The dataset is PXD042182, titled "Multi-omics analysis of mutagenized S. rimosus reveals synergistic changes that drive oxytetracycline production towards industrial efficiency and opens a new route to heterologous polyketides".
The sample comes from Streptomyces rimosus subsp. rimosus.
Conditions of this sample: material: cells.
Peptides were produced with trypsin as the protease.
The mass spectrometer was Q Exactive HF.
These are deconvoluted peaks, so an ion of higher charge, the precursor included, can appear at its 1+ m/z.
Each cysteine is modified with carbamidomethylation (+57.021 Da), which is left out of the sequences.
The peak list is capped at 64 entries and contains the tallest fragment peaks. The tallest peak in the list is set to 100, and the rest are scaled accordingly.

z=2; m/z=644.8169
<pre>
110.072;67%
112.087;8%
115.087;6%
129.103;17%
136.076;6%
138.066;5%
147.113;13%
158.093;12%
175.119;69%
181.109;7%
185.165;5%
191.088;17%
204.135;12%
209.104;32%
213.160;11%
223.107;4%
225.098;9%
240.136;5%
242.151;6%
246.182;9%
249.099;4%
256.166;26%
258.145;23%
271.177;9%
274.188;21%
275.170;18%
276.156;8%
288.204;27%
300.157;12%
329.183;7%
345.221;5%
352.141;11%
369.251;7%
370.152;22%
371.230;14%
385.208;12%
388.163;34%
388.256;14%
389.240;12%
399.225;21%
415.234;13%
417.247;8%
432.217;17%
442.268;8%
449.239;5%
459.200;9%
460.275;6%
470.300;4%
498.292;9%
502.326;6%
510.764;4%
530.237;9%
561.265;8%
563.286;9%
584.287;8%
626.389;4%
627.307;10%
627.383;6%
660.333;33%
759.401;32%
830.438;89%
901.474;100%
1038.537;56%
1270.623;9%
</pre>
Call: YSHAAVVEAGER
Confidence: high
Other contenders: none close
Modified residues: none; Monoisotopic mass: 1287.6208 Da; Precursor mass error: -1.2 ppm; Explained intensity: 62%; Backbone bonds with an ion: 9 of 11; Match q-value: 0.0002; Source protein: Enamine/imine deaminase (yabJ1, A0ABY3YY38); Protein positions: 16-27; Neutral mass: 1287.619 Da; Stretches of unproven order: A9-E11
Peak identities:
<pre>
110.072;67% = imm H
112.087;8% = imm R-NH3
115.087;6% = ?
129.103;17% = ?
136.076;6% = imm Y
138.066;5% = ?
147.113;13% = ?
158.093;12% = y1-NH3
175.119;69% = y1
181.109;7% = int HA-CO
185.165;5% = ?
191.088;17% = ?
204.135;12% = ?
209.104;32% = int HA
213.160;11% = ?
223.107;4% = a2
225.098;9% = int SH
240.136;5% = ?
242.151;6% = int AAV
246.182;9% = ?
249.099;4% = ?
256.166;26% = ?
258.145;23% = ?
271.177;9% = ?
274.188;21% = ?
275.170;18% = ?
276.156;8% = ?
288.204;27% = ?
300.157;12% = int VEA
329.183;7% = ?
345.221;5% = ?
352.141;11% = ?
369.251;7% = ?
370.152;22% = b3-H2O
371.230;14% = ?
385.208;12% = ?
388.163;34% = b3
388.256;14% = ?
389.240;12% = ?
399.225;21% = int AVVE
415.234;13% = ?
417.247;8% = ?
432.217;17% = y4
442.268;8% = ?
449.239;5% = ?
459.200;9% = b4
460.275;6% = ?
470.300;4% = ?
498.292;9% = ?
502.326;6% = ?
510.764;4% = y10-H2O²⁺
530.237;9% = b5
561.265;8% = y5
563.286;9% = y11²⁺
584.287;8% = ?
626.389;4% = ?
627.307;10% = ?
627.383;6% = ?
660.333;33% = y6
759.401;32% = y7
830.438;89% = y8
901.474;100% = y9
1038.537;56% = y10
1270.623;9% = ?
</pre>